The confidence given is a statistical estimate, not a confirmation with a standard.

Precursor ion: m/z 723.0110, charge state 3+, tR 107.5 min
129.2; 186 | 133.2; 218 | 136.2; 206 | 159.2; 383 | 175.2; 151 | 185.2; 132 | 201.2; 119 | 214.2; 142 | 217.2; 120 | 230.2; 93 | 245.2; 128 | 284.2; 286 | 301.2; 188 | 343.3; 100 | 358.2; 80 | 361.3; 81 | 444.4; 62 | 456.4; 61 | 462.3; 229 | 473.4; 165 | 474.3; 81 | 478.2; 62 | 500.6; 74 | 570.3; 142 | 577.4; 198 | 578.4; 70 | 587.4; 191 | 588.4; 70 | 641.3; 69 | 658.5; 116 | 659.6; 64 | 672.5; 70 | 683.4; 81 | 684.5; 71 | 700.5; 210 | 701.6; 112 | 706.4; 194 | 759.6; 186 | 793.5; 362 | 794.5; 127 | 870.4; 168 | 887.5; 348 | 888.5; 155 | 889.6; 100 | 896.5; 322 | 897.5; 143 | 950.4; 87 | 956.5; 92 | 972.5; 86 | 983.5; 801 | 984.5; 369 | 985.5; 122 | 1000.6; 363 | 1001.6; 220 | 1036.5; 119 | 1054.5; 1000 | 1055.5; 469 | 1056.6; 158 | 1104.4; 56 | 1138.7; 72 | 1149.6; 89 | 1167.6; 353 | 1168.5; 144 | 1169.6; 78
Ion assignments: y1 +R at 175.2, y3 +SV at 361.3, y4 +T at 462.3, y5 +D at 577.4, y6 +E at 706.4, y7 +S at 793.5, y8 +C at 896.5, y9 +S at 983.5, y10 +A at 1054.5, y11 +I at 1167.6, b2 +WN at 301.2, b5 +PFI at 658.5, b7 +DN at 887.5, b8 +I at 1000.6, y3-H2O at 343.3, y10-H2O at 1036.5, y11-H2O at 1149.6, b2-NH3 at 284.2, b7-NH3 at 870.4, W immonium at 159.2, y5 13C at 578.4, b5 13C at 659.6, y7 13C at 794.5, b7 13C at 888.5, y8 13C at 897.5, y9 13C at 984.5, b8 13C at 1001.6, y10 13C at 1055.5, y11 13C at 1168.5
Peptide: WNPFIDNIIASCSEDTSVR (0.99)
PTMs: none
Chemical formula: C94H143N25O32S
Precursor mass error: +2.8 ppm
Share of listed intensity explained: 66%
Backbone bonds with an ion: 13 of 18

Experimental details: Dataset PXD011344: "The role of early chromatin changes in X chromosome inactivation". Species sampled: Mus musculus. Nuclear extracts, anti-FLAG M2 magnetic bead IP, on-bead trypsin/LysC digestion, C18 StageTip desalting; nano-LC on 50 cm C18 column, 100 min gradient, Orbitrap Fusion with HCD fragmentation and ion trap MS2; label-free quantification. The sample: strain: TX1072 female embryonic stem cell line or derived clone; material: embryonic stem cell nuclear extract; extract: anti-FLAG immunoprecipitation, on-bead digest. Protease for the digest: trypsin. Fragment spectra were generated by HCD and measured on Orbitrap Fusion. Expect fragment mass errors of up to 0.5 m/z.